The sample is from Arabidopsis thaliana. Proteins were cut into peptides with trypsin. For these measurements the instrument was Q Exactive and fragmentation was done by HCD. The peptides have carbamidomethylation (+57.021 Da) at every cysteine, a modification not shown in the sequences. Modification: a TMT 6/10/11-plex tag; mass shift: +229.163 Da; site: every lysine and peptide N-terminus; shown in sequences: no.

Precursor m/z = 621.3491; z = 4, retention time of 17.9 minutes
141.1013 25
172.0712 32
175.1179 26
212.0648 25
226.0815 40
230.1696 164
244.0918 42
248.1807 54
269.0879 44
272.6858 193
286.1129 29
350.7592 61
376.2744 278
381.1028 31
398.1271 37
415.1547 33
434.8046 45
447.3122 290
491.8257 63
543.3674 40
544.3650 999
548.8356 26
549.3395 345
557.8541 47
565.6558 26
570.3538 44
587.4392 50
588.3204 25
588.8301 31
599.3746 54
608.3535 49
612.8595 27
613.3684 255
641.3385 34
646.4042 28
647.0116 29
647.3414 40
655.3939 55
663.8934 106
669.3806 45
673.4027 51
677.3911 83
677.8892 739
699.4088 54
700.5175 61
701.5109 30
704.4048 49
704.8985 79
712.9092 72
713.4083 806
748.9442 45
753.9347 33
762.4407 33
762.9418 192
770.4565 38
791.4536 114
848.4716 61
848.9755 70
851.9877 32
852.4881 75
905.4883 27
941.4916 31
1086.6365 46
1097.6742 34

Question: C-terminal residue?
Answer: It is lysine (K).

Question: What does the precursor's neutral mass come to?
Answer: 2481.367 Da, which is the difference m/z − 1.00728 multiplied by 4.

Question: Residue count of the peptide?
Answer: Length: 17 residues.

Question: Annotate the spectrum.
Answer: {"int(GN)": 172.0712, "cleaved tag": 230.1696, "int(DQ)": 244.0918, "y3^2+": 272.6858, "int(GNN)": 286.1129, "b2^2+": 350.7592, "y1": 376.2744, "int(GNNE)": 415.1547, "b4^2+": 434.8046, "y2": 447.3122, "b5^2+": 491.8257, "y3": 544.3650, "b6^2+": 549.3395, "b7^2+": 613.3684, "y4-H2O": 655.3939, "b8-NH3^2+": 669.3806, "y4": 673.4027, "b8^2+": 677.8892, "b2": 700.5175, "b9-H2O^2+": 704.4048, "b9-NH3^2+": 704.8985, "b9^2+": 713.4083, "b10-H2O^2+": 753.9347, "b10^2+": 762.9418, "b11^2+": 791.4536, "b12^2+": 848.4716, "b12^2+ iso1": 848.9755, "b13^2+": 905.4883, "y7-NH3": 941.4916, "b6": 1097.6742}

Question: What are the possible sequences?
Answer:
* KLPANDQEAVGNNEPAK (0.99)